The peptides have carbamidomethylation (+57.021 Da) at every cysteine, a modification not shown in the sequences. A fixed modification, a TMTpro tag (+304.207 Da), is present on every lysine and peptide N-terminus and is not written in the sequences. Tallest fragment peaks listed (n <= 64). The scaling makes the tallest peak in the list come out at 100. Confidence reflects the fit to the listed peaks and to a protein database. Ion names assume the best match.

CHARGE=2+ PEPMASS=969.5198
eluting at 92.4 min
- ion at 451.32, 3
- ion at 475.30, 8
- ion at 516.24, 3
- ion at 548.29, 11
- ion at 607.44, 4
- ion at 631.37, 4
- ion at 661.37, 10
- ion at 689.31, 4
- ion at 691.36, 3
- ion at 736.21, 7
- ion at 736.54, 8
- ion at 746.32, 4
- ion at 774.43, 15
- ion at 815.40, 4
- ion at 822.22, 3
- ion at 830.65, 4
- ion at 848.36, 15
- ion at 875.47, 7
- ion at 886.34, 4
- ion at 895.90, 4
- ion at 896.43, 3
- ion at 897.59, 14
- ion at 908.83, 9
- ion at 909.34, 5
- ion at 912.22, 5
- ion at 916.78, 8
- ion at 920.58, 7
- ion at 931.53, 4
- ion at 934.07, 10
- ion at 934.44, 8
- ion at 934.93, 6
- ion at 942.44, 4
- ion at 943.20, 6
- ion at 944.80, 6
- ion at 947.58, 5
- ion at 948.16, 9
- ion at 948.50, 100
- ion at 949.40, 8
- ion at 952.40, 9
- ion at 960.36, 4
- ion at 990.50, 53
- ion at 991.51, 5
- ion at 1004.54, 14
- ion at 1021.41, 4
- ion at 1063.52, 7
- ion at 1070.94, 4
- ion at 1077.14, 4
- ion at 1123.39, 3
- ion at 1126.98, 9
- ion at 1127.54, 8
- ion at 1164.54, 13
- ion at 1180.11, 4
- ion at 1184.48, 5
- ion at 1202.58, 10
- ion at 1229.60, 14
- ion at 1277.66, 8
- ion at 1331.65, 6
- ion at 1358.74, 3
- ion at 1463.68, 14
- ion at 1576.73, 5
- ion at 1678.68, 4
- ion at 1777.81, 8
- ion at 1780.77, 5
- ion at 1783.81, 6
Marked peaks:
| m/z | ion |
|---|---|
| 607.44 | y5 |
| 736.54 | y6 |
| 948.50 | y8 |
| 1063.52 | y9 |
| 1164.54 | y10 |
| 1277.66 | y11 |
| 1463.68 | y12 |
| 1576.73 | y13 |
| 475.30 | b2 |
| 661.37 | b3 |
| 774.43 | b4 |
| 875.47 | b5 |
| 990.50 | b6 |
| 1202.58 | b8 |
| 1331.65 | b9 |
| 949.40 | y8 isotope |
| 991.51 | b6 isotope |
Match: GIWITDPDETFLAR (firm, 99%)
Modifications: only the fixed ones
Mass error: +1.6 ppm
Taxon: Streptomyces formicae
Measured neutral mass: 1937.025 Da
Order taken from the database: P7-D8, T10-R14

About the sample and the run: The analysed material came from Streptomyces formicae. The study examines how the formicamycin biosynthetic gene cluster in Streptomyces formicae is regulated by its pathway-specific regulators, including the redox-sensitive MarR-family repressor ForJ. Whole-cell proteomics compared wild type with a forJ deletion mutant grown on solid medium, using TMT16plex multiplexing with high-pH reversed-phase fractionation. The sample: material: whole-cell biomass; medium: SFM agar; time: 5 days growth. Enzyme used for proteolysis: trypsin. Acquisition: CID on Orbitrap Eclipse. MS2 resolution: low (0.5 m/z tolerance).